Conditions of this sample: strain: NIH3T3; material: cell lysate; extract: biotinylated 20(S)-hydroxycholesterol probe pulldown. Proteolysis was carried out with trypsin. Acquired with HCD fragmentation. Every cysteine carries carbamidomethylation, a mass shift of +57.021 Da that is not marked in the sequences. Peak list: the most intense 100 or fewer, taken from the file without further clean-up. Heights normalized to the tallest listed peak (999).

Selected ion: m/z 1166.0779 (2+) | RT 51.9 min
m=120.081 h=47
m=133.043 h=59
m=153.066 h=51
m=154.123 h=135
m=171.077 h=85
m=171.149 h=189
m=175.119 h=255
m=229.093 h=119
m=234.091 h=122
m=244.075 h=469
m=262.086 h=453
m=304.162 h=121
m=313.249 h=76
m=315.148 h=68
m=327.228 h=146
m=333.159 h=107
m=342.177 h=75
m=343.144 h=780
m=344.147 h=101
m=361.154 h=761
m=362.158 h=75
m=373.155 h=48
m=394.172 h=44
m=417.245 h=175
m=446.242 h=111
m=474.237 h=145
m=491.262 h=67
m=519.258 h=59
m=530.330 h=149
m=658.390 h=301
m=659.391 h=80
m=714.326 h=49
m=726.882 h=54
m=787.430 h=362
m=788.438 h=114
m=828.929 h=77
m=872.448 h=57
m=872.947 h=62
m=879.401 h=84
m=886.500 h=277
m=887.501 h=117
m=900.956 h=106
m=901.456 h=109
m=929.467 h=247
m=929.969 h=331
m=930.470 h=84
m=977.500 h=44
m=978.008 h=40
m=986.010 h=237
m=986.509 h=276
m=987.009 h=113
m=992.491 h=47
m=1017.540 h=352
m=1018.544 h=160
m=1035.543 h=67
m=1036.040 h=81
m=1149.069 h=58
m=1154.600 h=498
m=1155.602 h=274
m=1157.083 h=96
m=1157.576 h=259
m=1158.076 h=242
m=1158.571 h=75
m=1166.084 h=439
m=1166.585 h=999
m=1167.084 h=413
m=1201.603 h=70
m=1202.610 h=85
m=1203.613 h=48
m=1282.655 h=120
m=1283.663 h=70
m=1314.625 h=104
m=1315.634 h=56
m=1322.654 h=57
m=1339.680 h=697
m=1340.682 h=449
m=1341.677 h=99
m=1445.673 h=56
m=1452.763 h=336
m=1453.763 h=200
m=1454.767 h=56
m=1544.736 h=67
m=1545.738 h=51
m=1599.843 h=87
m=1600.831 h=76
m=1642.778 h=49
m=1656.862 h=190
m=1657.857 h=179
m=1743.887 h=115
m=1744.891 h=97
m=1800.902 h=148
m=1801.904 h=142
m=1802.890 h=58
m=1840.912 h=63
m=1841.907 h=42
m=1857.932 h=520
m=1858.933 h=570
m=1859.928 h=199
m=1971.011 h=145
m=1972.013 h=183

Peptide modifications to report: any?
None to report.

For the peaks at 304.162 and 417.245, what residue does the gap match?
The peaks are 113.083 apart, matching leucine or isoleucine (L/I) with residue mass 113.084.

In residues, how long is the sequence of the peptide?
Length: 21 residues.

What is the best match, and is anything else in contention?
- CTVIGGSGFLGQHMVEQLLER (confident)

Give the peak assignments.
1166.585 parent^2 isotope, 343.144 b3-H2O, 361.154 b3, 1339.680 y11, 1858.933 y17 isotope, 1857.932 y17, 1154.600 y9, 244.075 b2-H2O, 262.086 b2, 1340.682 y11 isotope, 1166.084 parent^2, 1167.084 parent^2 2nd isotope, 787.430 y6, 1017.540 y8, 1452.763 y12, 929.969 y17^2 isotope, 658.390 y5, 886.500 y7, 986.509 y18^2 isotope, 1155.602 y9 isotope, 1157.576 parent-NH3^2, 175.119 y1, 929.467 y17^2, 1158.076 parent-NH3^2 isotope, 986.010 y18^2, 1453.763 y12 isotope, 1859.928 y17 2nd isotope, 1656.862 y14, 1972.013 y18 isotope, 1657.857 y14 isotope, 417.245 y3, 1018.544 y8 isotope, 530.330 y4, 1800.902 y16, 474.237 b4, 1971.011 y18, 1801.904 y16 isotope, 234.091 a2, 304.162 y2, 1282.655 y10, 887.501 y7 isotope, 1743.887 y15, 788.438 y6 isotope, 987.009 y18^2 2nd isotope, 446.242 a4, 901.456 y16^2 isotope, 333.159 a3, 900.956 y16^2, 1314.625 b13, 344.147 b3-H2O isotope, 1341.677 y11 2nd isotope, 1744.891 y15 isotope, 1157.083 parent-H2O^2, 1599.843 y13, 879.401 b9, 930.470 y17^2 2nd isotope, 1036.040 y19^2 isotope, 659.391 y5 isotope, 828.929 y14^2, 1158.571 parent-NH3^2 2nd isotope, 362.158 b3 isotope, 1283.663 y10 isotope, 1035.543 y19^2, 1544.736 b15, 1840.912 y17-NH3, 872.947 y15^2 isotope, 133.043 a1, 1322.654 y11-NH3, 872.448 y15^2, 1315.634 b13 isotope, 1445.673 b14, 1454.767 y12 2nd isotope, 726.882 y12^2, 1545.738 b15 isotope, 714.326 b8-H2O, 120.081 imm F, 992.491 b10, 977.500 y18-NH3^2, 1841.907 y17-NH3 isotope, 978.008 y18-NH3^2 isotope

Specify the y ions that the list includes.
y1, y2, y3, y4, y5, y6, y7, y8, y9, y10, y11, y12, y13, y14, y15, y16, y17, y18 and y19.